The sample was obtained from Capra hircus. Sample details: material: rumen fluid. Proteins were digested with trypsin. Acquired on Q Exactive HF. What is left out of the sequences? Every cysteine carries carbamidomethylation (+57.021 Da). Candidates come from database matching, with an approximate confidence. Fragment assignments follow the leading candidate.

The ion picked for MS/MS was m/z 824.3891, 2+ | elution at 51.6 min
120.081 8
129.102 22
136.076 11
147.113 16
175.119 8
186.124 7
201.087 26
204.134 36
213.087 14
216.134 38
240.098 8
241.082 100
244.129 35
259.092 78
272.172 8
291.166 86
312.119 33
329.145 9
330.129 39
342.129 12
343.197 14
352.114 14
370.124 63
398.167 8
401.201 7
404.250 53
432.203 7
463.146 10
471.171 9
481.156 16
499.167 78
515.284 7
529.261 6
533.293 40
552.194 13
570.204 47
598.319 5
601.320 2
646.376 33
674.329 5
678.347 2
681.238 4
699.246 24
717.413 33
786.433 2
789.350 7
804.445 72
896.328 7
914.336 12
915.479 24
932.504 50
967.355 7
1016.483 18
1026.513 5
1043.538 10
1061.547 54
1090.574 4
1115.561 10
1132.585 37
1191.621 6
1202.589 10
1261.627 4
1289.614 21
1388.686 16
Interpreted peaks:
y1 +K 147.11
y2 +G 204.13
y3 +S 291.17
y4 +L 404.25
y5 +E 533.29
y6 +L 646.38
y7 +A 717.41
y8 +S 804.45
y9 +Q 932.50
y10 +E 1061.55
y11 +A 1132.59
y12 +E 1261.63
y1-H2O 129.10
y2-H2O 186.12
y5-H2O 515.28
y8-H2O 786.43
y9-NH3 915.48
y10-H2O 1043.54
y11-NH3 1115.56
b2-H2O 240.10
b2-NH3 241.08
b3-NH3 370.12
b4-NH3 499.17
b5-NH3 570.20
b6-NH3 699.25
b8-NH3 914.34
internal-EA 201.09
internal-EE 259.09
internal-EEA-H2O 312.12
internal-AEQ 329.15
internal-EEA 330.13
internal-SALE 401.20
ID: QEEEAEQSALELSGK, probability 0.99
Molecular formula: C67H110N18O30
Precursor error: +0.1 ppm
Backbone bonds with an ion: 12 of 14
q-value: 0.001
Precursor neutral mass: 1646.764 Da
Specificity: one end was not made by the enzyme